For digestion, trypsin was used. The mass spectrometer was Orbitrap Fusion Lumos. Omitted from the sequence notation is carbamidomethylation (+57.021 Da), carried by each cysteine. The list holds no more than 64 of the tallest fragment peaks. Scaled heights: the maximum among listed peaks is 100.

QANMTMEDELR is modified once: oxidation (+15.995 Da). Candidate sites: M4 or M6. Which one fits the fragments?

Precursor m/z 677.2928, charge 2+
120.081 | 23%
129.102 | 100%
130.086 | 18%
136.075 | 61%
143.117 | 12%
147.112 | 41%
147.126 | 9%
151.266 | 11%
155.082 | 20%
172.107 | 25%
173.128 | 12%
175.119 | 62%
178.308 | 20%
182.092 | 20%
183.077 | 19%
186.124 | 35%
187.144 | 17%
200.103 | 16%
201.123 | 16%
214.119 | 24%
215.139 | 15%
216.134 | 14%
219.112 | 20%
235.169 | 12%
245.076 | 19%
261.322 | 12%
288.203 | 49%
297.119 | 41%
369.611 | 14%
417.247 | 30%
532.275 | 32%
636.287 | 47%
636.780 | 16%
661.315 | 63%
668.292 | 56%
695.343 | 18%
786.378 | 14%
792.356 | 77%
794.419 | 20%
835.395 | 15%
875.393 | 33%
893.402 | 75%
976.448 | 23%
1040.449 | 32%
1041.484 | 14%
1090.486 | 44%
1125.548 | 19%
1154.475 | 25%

The fragment evidence, y6 at 792.356 and y7 at 893.402, agrees with M4 but not with M6. Modification site M4, peptide QANM(+15.99)TMEDELR.

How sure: 99%
Fragment matches: y6 = 792.356, y7 = 893.402, y5 = 661.315, y1 = 175.119, precursor-H2O^2+ = 668.292, y2 = 288.203, y9-CH4SO = 1090.486, b3-NH3 = 297.119, y7-H2O = 875.393, y8 = 1040.449, y4 = 532.275, y3 = 417.247, y9 = 1154.475, a2 = 172.107, b2-H2O = 182.092, b2-NH3 = 183.077, int(ED) = 245.076, b2 = 200.103